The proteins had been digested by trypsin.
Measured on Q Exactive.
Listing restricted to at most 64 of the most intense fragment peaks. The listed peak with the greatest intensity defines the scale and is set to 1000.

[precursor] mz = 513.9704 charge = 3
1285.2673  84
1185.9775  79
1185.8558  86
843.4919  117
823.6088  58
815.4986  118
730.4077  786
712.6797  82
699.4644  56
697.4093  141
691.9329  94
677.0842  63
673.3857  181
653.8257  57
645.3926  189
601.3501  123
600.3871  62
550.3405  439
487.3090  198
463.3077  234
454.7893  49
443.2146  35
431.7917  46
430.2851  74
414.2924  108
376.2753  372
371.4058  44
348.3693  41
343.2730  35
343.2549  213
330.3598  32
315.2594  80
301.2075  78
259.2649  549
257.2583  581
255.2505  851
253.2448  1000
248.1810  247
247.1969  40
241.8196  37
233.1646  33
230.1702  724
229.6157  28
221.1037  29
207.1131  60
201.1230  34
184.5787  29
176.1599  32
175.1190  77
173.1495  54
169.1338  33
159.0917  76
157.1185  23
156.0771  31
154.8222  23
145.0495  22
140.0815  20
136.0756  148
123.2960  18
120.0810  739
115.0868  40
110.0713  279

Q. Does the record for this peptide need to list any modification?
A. Yes. To report: a TMT 6/10/11-plex tag on the N-terminus and a TMT 6/10/11-plex tag on K10.

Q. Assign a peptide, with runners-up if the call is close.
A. (+229.16)-LSGWGLFSSK(+229.16)
How sure: almost certain, 99%

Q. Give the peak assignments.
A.
- 120.0810: Imm-F
- 159.0917: Imm-W
- 230.1702: tag ion
- 315.2594: a1+
- 343.2549: b1+
- 376.2753: y1+
- 430.2851: b2+
- 463.3077: y2+
- 487.3090: b3+
- 550.3405: y3+
- 645.3926: a4+
- 673.3857: b4+
- 697.4093: y4+
- 730.4077: b5+
- 815.4986: a6+
- 843.4919: b6+

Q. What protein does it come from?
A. Alpha-soluble NSF attachment protein (KIW84_053848, A0A9D4WW82, Pisum sativum), residues 19 to 28.

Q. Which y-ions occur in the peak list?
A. y1, y2, y3 and y4.

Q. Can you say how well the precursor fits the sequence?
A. Taking 513.9694 as the calculated m/z, the error equals +2.0 ppm.

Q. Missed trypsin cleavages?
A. No.